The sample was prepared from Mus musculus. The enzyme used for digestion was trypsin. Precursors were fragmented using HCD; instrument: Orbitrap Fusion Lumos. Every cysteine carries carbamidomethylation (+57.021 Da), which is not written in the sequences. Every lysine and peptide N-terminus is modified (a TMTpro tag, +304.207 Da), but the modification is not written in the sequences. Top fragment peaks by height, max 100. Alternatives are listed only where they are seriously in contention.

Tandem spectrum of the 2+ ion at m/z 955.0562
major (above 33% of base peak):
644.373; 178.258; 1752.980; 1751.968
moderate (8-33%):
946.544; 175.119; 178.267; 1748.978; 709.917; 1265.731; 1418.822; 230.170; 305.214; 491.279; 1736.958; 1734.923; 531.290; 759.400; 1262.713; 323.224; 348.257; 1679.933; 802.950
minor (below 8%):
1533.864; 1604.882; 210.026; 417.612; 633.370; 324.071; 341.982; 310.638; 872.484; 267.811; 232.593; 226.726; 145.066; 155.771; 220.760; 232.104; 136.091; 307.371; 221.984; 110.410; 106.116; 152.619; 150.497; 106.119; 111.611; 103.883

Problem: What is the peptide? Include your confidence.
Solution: {"ADNKLDINLER": 0.99}

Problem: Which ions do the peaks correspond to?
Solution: 175.119 y1 +R | 531.290 y4 +NLE | 644.373 y5 +I | 759.400 y6 +D | 872.484 y7 +L | 1418.822 y9 +NK | 709.917 y9^2 | 1533.864 y10 +D | 491.279 b2 +AD | 1265.731 b6 | 633.370 b6^2 | 348.257 a1 | 946.544 parent-17^2 | 305.214 tag ion

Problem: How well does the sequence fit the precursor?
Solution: The calculated m/z equals 955.0536; accordingly, the error equals +2.8 ppm.

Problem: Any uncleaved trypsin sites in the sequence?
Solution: 1 skipped, after K4.

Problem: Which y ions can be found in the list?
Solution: y1, y4, y5, y6, y7, y9 and y10.